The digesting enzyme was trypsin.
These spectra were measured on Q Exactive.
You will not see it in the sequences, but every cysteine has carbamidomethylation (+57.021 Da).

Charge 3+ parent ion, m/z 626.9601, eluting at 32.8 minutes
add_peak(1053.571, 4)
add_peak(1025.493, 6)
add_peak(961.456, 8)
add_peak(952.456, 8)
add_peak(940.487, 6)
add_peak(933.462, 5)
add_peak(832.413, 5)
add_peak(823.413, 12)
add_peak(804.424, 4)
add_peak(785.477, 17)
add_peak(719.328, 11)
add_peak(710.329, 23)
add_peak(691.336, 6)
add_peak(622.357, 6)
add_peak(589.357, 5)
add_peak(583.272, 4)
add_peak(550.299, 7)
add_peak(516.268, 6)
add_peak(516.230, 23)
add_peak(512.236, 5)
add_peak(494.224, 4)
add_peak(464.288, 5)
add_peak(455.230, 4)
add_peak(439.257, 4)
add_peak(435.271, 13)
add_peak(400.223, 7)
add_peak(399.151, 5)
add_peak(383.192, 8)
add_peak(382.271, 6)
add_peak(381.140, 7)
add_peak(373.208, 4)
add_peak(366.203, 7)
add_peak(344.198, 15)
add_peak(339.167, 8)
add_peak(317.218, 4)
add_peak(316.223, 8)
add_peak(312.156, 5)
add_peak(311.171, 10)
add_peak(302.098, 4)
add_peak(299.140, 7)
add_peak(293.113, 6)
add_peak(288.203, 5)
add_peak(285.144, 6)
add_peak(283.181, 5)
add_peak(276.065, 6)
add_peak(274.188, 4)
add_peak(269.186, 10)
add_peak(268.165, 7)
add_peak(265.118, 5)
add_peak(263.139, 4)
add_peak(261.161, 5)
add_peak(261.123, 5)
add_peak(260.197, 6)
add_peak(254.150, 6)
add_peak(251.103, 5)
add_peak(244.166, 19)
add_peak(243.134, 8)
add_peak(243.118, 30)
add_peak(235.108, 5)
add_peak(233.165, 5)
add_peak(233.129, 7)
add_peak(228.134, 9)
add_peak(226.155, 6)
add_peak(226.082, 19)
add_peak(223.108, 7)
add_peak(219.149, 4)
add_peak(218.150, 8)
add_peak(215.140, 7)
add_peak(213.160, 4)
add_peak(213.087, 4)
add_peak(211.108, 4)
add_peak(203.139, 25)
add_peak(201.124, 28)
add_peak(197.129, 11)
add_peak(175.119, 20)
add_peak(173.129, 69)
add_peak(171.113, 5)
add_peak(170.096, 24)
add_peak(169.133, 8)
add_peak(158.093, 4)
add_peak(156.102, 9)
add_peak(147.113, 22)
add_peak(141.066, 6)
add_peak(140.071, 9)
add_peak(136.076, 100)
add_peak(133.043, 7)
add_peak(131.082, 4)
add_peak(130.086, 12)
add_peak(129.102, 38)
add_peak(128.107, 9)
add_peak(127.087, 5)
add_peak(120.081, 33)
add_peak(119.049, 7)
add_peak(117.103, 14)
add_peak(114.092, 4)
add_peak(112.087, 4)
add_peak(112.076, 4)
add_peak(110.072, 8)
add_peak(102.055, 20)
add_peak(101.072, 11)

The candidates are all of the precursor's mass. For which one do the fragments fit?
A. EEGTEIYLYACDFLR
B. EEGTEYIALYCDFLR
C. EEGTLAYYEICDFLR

C: EEGTLAYYEICDFLR. Per candidate, the matched b and y ions number 5 for A, 5 for B and 7 for C.

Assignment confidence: confident
Peak annotations: 136.076 -> immonium Y, 120.081 -> immonium F, 710.329 -> y5, 175.119 -> y1, 102.055 -> a1, 435.271 -> y3, 823.413 -> y6, 952.456 -> y7, 550.299 -> y4, 133.043 -> immonium C(cam), 512.236 -> b5-H2O, 399.151 -> b4-H2O, 288.203 -> y2, 112.087 -> immonium R-NH3, 583.272 -> b6-H2O, 158.093 -> y1-NH3